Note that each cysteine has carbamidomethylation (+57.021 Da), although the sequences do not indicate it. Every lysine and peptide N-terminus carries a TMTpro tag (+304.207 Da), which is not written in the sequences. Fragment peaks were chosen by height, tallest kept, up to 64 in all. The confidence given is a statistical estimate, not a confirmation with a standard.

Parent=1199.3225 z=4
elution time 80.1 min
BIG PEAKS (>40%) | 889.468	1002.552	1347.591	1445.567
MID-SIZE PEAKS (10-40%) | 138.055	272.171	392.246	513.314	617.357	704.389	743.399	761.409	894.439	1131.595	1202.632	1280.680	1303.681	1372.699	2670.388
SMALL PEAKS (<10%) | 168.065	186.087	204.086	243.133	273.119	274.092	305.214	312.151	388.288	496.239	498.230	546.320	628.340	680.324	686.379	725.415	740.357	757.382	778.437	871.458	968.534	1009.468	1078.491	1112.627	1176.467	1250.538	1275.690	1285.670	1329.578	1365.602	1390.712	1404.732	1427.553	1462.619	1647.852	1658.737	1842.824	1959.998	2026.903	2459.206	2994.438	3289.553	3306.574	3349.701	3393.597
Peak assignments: [(272.171, "y2 +PR"), (513.314, "y4 +QI"), (628.340, "y5 +D"), (757.382, "y6 +E"), (894.439, "y7 +H"), (1009.468, "y8 +D"), (1176.467, "y9 +S[Phospho]"), (1445.567, "y12 +PGD"), (392.246, "b1 +S"), (546.320, "b3 +PG"), (617.357, "b4 +A"), (704.389, "b5 +S"), (761.409, "b6 +G"), (889.468, "b7 +Q"), (1002.552, "b8 +L"), (1131.595, "b9 +E"), (1202.632, "b10 +A"), (1303.681, "b11 +T"), (1390.712, "b12 +S"), (2670.388, "b21"), (3349.701, "b28"), (740.357, "y6-NH3"), (1078.491, "y9-H3PO4"), (1250.538, "y11-H3PO4"), (1347.591, "y12-H3PO4"), (1427.553, "y12-H2O"), (1462.619, "y13-H3PO4"), (1658.737, "y15-H3PO4"), (1842.824, "y17-H3PO4"), (2026.903, "y19-H3PO4"), (2459.206, "y20-H3PO4"), (2994.438, "y25-H3PO4"), (3306.574, "y28-H3PO4"), (3393.597, "y29-H3PO4"), (686.379, "b5-H2O"), (743.399, "b6-H2O"), (871.458, "b7-H2O"), (1285.670, "b11-H2O"), (1372.699, "b12-H2O"), (1275.690, "a11"), (186.087, "int GQ"), (243.133, "int LE"), (273.119, "int SGQ"), (496.239, "int PSPVD"), (498.230, "int PGASGQ"), (725.415, "int EYK"), (305.214, "tag ion")]
Proposed sequence: SPGASGQLEATSPSQGSVEYKPSPSPVDPGDS[Phospho]DHEDQIPR
Reliability: 99%
Elemental formula: C188[13C]14H316N51[15N]4O77P | Theoretical neutral mass: 4793.2591 Da | Error: +0.4 ppm | Share of listed intensity explained: 86% | Backbone bonds with an ion: 20 of 39 | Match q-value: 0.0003 | Observed mass: 4793.261 Da

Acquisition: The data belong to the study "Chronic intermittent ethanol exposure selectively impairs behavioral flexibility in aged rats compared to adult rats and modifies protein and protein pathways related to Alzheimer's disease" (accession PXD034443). Organism(s): Rattus norvegicus. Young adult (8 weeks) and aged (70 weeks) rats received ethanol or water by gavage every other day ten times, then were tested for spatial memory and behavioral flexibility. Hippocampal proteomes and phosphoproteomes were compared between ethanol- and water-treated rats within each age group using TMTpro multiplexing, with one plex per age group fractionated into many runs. Cleaved with trypsin. These spectra were measured on Q Exactive HF.